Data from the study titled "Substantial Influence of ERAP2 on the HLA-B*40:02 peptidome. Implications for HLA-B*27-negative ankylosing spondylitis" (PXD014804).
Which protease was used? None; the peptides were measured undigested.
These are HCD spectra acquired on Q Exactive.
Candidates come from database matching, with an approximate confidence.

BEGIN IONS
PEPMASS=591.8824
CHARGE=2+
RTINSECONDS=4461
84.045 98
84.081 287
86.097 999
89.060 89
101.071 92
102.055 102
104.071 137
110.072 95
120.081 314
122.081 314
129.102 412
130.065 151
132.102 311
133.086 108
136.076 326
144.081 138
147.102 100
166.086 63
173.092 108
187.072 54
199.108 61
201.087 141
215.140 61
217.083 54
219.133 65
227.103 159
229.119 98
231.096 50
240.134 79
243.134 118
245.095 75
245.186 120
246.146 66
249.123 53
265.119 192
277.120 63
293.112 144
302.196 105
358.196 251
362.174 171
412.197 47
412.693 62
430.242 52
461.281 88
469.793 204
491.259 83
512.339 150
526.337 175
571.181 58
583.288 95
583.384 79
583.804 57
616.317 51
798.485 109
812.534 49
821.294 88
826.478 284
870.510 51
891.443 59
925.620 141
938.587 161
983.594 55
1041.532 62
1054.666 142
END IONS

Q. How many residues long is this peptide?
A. 10 residues in total.

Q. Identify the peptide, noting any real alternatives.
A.
1. KELLRVAQIL | 0.98

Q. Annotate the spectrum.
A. {"y1": 132.102, "y2": 245.186, "y7": 812.534, "y8": 925.620, "y9": 1054.666, "b8": 938.587, "b8++": 469.793, "b9++": 526.337, "b2-H2O": 240.134, "b8-NH3++": 461.281, "imm(E-H2O)": 84.045, "imm(K-NH3)": 84.081, "imm(L/I)": 86.097, "imm(Q)": 101.071, "imm(E)": 102.055}

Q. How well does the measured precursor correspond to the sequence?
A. The error is +0.6 ppm, given a calculated m/z of 591.8821.

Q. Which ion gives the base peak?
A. m/z 86.097 = imm(L/I); the immonium ion of leucine or isoleucine.

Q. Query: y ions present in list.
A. y1, y2, y7, y8 and y9.

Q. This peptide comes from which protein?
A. ATP synthase peripheral stalk subunit OSCP, mitochondrial (ATP5PO, P48047), residues 60 to 69.